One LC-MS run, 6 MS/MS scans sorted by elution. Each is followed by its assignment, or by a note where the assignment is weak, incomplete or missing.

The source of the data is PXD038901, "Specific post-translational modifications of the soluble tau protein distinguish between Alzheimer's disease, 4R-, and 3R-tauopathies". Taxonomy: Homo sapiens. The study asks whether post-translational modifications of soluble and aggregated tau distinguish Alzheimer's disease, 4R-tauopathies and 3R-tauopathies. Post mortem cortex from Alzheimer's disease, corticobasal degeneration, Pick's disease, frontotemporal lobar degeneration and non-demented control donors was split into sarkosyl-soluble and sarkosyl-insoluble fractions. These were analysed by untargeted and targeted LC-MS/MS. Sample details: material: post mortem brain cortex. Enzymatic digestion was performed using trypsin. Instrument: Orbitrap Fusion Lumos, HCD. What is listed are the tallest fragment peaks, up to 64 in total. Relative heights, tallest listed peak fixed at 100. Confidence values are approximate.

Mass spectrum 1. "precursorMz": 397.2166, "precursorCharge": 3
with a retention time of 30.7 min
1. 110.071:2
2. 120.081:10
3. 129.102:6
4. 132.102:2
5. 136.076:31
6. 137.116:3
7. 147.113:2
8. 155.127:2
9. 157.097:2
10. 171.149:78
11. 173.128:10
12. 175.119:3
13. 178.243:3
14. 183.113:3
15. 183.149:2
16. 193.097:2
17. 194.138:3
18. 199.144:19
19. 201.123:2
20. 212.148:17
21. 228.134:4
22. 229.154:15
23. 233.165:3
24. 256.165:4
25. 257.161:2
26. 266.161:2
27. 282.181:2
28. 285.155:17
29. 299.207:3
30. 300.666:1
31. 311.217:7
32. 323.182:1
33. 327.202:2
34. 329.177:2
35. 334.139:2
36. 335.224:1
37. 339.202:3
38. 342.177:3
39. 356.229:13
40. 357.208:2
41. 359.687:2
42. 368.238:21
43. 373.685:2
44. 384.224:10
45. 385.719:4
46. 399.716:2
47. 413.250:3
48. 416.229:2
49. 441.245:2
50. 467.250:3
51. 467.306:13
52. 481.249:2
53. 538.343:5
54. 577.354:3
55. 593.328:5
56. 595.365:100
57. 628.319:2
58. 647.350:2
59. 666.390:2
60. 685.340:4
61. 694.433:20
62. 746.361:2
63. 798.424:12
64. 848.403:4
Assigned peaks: [(132.10, "y1"), (229.15, "y2"), (266.16, "b2"), (481.25, "b4"), (628.32, "b5"), (798.42, "b7"), (399.72, "b7²⁺"), (110.07, "immonium H"), (120.08, "immonium F"), (136.08, "immonium Y")]
Candidate: KHSQFIGYPI, probability 65%; else KHSQFLGYPI, probability 20%
Mass alone cannot separate the I and L versions.
Observed mass: 1188.628 Da

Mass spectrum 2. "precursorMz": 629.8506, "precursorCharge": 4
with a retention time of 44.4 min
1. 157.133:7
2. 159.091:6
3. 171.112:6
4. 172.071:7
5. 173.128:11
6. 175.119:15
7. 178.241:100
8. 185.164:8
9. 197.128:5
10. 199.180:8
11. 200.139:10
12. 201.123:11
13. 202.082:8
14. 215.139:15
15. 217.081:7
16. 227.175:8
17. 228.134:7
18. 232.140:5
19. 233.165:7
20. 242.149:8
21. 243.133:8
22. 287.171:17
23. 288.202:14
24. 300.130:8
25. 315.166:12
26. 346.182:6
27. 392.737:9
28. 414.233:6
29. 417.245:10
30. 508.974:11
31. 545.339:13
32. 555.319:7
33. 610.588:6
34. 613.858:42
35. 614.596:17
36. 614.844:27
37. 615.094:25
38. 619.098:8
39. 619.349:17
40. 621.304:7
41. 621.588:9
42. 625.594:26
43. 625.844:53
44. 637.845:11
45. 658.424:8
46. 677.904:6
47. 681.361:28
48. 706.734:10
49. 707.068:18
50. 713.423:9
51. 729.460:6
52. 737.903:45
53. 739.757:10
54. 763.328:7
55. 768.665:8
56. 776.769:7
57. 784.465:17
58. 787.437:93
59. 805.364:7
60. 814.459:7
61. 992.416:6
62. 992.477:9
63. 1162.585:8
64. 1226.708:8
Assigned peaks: [(175.12, "y1"), (288.20, "y2"), (417.25, "y3"), (545.34, "y4"), (658.42, "y5"), (729.46, "y6"), (1226.71, "y11"), (613.86, "y11²⁺"), (677.90, "y12²⁺"), (713.42, "y13²⁺"), (508.97, "y14³⁺"), (706.73, "y19³⁺"), (739.76, "y20³⁺"), (172.07, "b1"), (300.13, "b2"), (992.48, "b8"), (1162.59, "b10"), (625.59, "precursor-NH3⁴⁺"), (414.23, "int. DVAK"), (625.84, "precursor-NH3⁴⁺+i"), (707.07, "y19³⁺+i")]
Candidate: [Carbamyl]-QQVHVELDVAKPDLTAALKEIR, probability 85%
Modifications: carbamylation on the N-terminus | Observed mass: 2515.373 Da | Order taken from the database: H4-D8, P12-A16

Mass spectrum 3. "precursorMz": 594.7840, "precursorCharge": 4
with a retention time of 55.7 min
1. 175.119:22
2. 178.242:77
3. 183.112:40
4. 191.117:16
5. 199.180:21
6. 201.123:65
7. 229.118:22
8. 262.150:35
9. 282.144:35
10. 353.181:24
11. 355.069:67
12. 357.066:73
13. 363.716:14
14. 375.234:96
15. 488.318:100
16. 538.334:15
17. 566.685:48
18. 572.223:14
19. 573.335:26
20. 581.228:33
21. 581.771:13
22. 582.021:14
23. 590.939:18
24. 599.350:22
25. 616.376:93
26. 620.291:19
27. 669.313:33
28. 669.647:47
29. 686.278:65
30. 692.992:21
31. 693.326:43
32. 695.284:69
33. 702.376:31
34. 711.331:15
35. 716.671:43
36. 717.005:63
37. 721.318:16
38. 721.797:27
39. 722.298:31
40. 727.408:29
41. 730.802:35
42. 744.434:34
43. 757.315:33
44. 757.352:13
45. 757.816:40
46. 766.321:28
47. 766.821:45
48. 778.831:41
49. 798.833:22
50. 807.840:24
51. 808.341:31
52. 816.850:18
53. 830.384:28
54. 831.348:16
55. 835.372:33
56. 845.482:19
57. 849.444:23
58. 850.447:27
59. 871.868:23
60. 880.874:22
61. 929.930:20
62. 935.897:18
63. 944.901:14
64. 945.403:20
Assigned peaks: [(175.12, "y1"), (262.15, "y2"), (375.23, "y3"), (488.32, "y4"), (616.38, "y5"), (744.43, "y6"), (845.48, "y7"), (830.38, "y15²⁺"), (929.93, "y17²⁺"), (229.12, "b2"), (599.35, "y5-NH3"), (727.41, "y6-NH3"), (363.72, "y6-H2O²⁺"), (282.14, "b3-H2O"), (353.18, "b4-H2O"), (201.12, "a2")]
Candidate: EVAAFAQFGSDLDAATQQLLSR plus a calcium ion in place of two protons (+37.947 Da), site not determined, probability 40%
Observed mass: 2375.107 Da

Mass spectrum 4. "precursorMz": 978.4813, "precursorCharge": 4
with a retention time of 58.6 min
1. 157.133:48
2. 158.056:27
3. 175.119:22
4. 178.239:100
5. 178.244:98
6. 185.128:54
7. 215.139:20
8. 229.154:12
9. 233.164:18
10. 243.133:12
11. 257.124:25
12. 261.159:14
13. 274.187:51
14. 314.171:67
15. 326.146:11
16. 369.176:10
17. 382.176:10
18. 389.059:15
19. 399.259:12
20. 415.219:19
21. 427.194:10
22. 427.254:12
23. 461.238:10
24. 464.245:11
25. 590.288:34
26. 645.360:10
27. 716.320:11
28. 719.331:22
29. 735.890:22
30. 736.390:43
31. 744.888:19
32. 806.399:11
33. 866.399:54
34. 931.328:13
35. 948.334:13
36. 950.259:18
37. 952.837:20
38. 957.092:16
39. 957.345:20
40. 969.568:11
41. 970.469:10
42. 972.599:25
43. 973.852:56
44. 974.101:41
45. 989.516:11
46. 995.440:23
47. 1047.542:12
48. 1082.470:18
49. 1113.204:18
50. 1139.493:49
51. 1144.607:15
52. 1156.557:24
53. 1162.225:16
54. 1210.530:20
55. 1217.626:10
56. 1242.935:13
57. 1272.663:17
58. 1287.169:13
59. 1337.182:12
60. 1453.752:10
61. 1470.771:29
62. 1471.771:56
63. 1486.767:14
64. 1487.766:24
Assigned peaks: [(175.12, "y1"), (274.19, "y2"), (590.29, "y5"), (719.33, "y6"), (866.40, "y7"), (995.44, "y8"), (1082.47, "y9"), (1139.49, "y10"), (1210.53, "y11"), (1113.20, "y29³⁺"), (1162.23, "y30³⁺"), (1242.94, "y32³⁺"), (185.13, "b2"), (314.17, "b3"), (427.25, "b4"), (645.36, "b6"), (1287.17, "b22²⁺"), (157.13, "a2"), (399.26, "a4"), (257.12, "int. QAG"), (382.18, "int. FAY"), (461.24, "int. EIFA")]
Candidate: ALEIFAYALQ[Deamidated]YFKEQALKELSDQAGSEFENSDVR, probability 35%; else ALEIFAYALQYFKEQ[Deamidated]ALKELSDQAGSEFENSDVR, probability 30%; else ALEIFAYALQYFKEQALKELSDQ[Deamidated]AGSEFENSDVR, probability 10%
Localization is not certain.
Observed mass: 3909.896 Da

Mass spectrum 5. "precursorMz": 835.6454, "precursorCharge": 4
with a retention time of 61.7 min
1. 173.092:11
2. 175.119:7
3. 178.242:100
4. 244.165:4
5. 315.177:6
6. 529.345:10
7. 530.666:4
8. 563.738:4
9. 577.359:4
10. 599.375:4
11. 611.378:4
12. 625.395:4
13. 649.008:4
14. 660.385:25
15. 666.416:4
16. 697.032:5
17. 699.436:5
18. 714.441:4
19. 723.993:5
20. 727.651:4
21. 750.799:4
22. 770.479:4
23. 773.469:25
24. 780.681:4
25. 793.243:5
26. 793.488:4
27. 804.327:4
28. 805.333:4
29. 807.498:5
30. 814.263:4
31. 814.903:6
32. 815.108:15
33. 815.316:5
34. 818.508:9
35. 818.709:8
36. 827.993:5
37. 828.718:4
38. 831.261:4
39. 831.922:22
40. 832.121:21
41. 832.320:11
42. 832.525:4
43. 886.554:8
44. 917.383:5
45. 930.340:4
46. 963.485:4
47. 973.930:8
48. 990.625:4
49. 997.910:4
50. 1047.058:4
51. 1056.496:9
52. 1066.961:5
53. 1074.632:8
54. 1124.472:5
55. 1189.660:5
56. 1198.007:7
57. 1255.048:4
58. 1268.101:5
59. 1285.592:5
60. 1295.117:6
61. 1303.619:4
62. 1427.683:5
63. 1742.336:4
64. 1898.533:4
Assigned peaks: [(175.12, "y1"), (529.35, "y4"), (660.39, "y5"), (773.47, "y6"), (886.55, "y7"), (1074.63, "y9"), (1189.66, "y10"), (963.49, "y16²⁺"), (1268.10, "y21²⁺"), (1303.62, "y22²⁺"), (1056.50, "y27³⁺"), (173.09, "b2"), (1295.12, "y22-NH3²⁺"), (1124.47, "b20-H2O²⁺")]
Candidate: TAFDDAIAELDTLNEDSYKDSTLIMQLLR and a calcium ion in place of two protons (+37.947 Da), position not fixed by the fragments, probability 40%
Observed mass: 3338.552 Da

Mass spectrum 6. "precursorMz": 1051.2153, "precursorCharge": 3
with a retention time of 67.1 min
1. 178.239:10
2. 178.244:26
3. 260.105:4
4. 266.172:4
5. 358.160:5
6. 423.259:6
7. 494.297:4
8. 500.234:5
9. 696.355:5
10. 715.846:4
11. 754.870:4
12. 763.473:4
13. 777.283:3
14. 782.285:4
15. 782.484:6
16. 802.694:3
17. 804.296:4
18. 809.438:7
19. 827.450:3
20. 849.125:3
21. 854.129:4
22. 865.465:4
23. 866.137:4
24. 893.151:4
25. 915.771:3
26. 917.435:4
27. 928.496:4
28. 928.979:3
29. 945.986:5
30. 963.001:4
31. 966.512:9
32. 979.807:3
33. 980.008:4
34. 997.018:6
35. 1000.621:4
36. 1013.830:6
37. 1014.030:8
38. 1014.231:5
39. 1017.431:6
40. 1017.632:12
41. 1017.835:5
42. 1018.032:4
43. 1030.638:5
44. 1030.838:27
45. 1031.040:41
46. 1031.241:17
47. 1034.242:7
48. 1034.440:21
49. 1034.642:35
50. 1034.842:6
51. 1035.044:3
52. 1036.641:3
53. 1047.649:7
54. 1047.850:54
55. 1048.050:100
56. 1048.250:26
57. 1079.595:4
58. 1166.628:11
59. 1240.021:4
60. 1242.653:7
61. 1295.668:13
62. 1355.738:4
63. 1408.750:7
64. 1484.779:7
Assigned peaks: [(423.26, "y3"), (494.30, "y4"), (865.47, "y7"), (966.51, "y8"), (1079.60, "y9"), (1166.63, "y10"), (1295.67, "y11"), (1408.75, "y12"), (500.23, "b4"), (827.45, "b7"), (928.50, "b8"), (1242.65, "b11"), (1355.74, "b12"), (1484.78, "b13"), (928.98, "b16²⁺"), (696.36, "b6-H2O"), (809.44, "b7-H2O")]
Candidate: [Carbamyl]-VLDELTLTKADLEMQIESLTEELAYLK, probability 85%
Modifications: carbamylation on the N-terminus | Observed mass: 3150.624 Da | Order taken from the database: V1-E4, L5-L7, K9-D11, M14-Q15, E21-L23, Y25-K27